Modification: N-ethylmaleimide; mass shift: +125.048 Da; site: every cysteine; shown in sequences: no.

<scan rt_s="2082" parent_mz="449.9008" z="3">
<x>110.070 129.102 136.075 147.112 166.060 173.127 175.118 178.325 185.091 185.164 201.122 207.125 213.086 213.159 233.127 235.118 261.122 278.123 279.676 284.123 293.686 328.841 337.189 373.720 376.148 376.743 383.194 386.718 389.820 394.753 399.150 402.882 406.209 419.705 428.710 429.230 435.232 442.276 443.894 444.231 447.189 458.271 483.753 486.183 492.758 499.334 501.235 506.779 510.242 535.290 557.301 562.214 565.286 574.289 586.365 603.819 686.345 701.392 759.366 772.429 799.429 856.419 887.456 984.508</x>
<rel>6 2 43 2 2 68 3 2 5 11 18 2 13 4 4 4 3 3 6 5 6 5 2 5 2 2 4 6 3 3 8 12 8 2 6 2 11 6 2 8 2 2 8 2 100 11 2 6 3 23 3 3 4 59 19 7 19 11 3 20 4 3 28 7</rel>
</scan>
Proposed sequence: SLYPDADSPVRK - very strong
Modifications: none; Calculated mass: 1346.6830 Da; Precursor mass error: -1.8 ppm; Intensity explained: 72%; Precursor neutral mass: 1346.681 Da; Order not shown by the fragments: S1-L2, P9-R11
What each peak is:
  129.102 y1-H2O+
  136.075 immonium Y
  147.112 y1+
  173.127 a2+
  185.091 int SP
  201.122 b2+
  213.086 int PD
  233.127 int YP-CO
  261.122 int YP
  284.123 int PDA
  293.686 y5++
  328.841 y9+++
  376.148 int YPD
  383.194 y10+++
  386.718 y7++
  399.150 int PDAD
  443.894 precursor-H2O+++
  444.231 y8++
  447.189 int YPDA
  483.753 y9-H2O++
  486.183 int PDADS
  492.758 y9++
  499.334 y4+
  565.286 y10-H2O++
  574.289 y10++
  586.365 y5+
  701.392 y6+
  772.429 y7+
  887.456 y8+
  984.508 y9+
Further peaks fit a co-eluting peptide: VIEDGPLR (2+), giving y1+ 175.118, b2+ 213.159, y4+ 442.276, y5+ 557.301, y6+ 686.345, y7+ 799.429

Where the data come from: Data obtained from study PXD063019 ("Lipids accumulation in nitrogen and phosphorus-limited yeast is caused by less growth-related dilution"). Organisms in this study: Yarrowia lipolytica and Rhodotorula toruloides. Sample conditions: strain: IFO0880; material: cells; method: label-free data-dependent acquisition, Orbitrap Fusion Lumos. The protease here was trypsin. Fragmented using HCD.